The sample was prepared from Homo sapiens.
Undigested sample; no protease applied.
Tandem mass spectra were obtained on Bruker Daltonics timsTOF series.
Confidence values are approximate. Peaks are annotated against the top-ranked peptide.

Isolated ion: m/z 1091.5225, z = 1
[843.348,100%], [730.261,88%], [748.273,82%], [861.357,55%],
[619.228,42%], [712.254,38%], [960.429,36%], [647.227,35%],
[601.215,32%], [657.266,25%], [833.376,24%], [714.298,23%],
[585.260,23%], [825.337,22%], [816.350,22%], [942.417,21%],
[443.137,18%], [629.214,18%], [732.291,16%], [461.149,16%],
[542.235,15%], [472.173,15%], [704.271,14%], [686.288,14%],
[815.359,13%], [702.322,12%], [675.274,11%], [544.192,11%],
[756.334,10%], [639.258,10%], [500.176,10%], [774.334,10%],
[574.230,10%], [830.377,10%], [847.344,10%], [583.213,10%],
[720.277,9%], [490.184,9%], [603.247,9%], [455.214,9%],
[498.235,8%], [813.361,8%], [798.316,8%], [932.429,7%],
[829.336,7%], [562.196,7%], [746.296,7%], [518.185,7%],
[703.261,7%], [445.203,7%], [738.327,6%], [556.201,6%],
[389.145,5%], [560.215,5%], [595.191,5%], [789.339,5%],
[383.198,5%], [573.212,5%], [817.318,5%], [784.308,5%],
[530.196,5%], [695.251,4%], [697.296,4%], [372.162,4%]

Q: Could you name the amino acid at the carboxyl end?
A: Leucine or isoleucine, i.e. L/I.

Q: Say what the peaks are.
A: 389.145 (SDW internal) | 443.137 (b4-H2O) | 461.149 (b4) | 490.184 (SDWT internal) | 518.185 (ESDW internal) | 619.228 (a5) | 629.214 (b5-H2O) | 647.227 (b5) | 720.277 (a6) | 730.261 (b6-H2O) | 748.273 (b6) | 843.348 (b7-H2O) | 861.357 (b7) | 932.429 (a8) | 942.417 (b8-H2O) | 960.429 (b8)

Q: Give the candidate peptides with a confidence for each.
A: EESDWTIVL - 99%

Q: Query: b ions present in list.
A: b4, b5, b6, b7 and b8.